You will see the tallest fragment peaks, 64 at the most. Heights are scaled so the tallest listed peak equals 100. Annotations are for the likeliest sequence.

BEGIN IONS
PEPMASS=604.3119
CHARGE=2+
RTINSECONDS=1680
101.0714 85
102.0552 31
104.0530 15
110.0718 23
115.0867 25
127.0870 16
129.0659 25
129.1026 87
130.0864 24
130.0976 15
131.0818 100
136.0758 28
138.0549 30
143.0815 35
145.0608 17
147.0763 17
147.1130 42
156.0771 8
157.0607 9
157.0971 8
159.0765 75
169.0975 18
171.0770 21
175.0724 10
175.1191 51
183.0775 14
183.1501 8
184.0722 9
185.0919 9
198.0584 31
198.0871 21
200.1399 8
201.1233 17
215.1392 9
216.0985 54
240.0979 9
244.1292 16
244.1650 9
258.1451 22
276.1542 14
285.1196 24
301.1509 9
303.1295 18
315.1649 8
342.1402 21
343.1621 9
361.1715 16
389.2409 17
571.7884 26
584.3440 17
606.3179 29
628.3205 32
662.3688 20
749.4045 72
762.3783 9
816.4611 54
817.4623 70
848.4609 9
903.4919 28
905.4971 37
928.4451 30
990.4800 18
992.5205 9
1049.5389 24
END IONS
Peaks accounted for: 147.1130 y1 | 276.1542 y2 | 389.2409 y3 | 662.3688 y6 | 749.4045 y7 | 848.4609 y8 | 905.4971 y9 | 992.5205 y10 | 1049.5389 y11 | 159.0765 b2 | 216.0985 b3 | 303.1295 b4 | 129.1026 y1-H2O | 130.0864 y1-NH3 | 258.1451 y2-H2O | 198.0871 b3-H2O | 285.1196 b4-H2O | 342.1402 b5-H2O | 131.0818 a2 | 244.1292 int SGV | 301.1509 int GSGV | 361.1715 int STTA | 102.0552 imm E
Interpretation: SAGSGVSTTAIEK, 99%
Modifications: none
Backbone bonds with an ion: 9 of 12
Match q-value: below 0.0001
Order taken from the database: S1-A2, T8-A10

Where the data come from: Species sampled: Drosophila melanogaster. The enzyme used for digestion was trypsin. The spectra come from Q Exactive, and fragmentation was by HCD.